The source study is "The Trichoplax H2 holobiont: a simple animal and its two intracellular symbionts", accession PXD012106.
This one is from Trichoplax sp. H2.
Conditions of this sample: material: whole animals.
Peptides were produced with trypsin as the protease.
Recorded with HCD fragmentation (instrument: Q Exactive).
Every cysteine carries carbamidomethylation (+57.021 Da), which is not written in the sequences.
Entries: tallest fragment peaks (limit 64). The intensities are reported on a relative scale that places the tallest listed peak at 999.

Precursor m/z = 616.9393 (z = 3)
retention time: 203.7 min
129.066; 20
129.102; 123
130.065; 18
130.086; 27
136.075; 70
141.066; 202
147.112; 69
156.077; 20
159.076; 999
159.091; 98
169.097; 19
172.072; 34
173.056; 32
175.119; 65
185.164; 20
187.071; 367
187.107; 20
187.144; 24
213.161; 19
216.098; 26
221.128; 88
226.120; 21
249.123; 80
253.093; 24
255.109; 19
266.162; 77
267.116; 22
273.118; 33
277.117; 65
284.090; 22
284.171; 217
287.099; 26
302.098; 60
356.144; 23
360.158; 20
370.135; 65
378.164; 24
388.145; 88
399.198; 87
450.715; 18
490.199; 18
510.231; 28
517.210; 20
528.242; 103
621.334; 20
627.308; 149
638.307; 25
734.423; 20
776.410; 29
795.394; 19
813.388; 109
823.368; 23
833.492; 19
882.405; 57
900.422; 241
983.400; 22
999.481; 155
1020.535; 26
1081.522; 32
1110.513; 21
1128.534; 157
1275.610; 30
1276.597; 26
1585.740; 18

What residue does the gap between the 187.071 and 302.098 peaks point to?
The difference is 115.027, which corresponds to aspartate (D), residue mass 115.027.

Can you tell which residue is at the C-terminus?
Lysine [K].

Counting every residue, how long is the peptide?
A total of 16 residues.

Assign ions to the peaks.
147.112 y1
284.171 y2
399.198 y3
528.242 y4
627.308 y5
813.388 y6
900.422 y7
450.715 y7++
999.481 y8
1128.534 y9
1275.610 y10
638.307 y10++
187.071 b2
302.098 b3
129.102 y1-H2O
130.086 y1-NH3
266.162 y2-H2O
510.231 y4-H2O
882.405 y7-H2O
1110.513 y9-H2O
823.368 y14-NH3++
284.090 b3-H2O
159.076 a2
169.097 int. VS-H2O
172.072 int. GN
173.056 int. DG
187.107 int. VS
216.098 int. NT
221.128 int. TF-CO
249.123 int. TF
253.093 int. DH
255.109 int. GNT-H2O
273.118 int. GNT
277.117 int. FE
287.099 int. DGN
360.158 int. TFE-H2O
378.164 int. TFE
388.145 int. DGNT
159.091 immonium W

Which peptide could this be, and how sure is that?
DADGNTFEVSWVEDHK
Match probability: 0.99
Also possible: -

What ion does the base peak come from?
What appears at m/z 159.076 is a2, namely the first 2 residues (DA), charge 1+, minus CO.

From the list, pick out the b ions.
b2 and b3.

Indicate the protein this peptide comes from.
EGF-like domain-containing protein (TRIADDRAFT_64387, B3SC77, Trichoplax adhaerens), residues 90 to 105.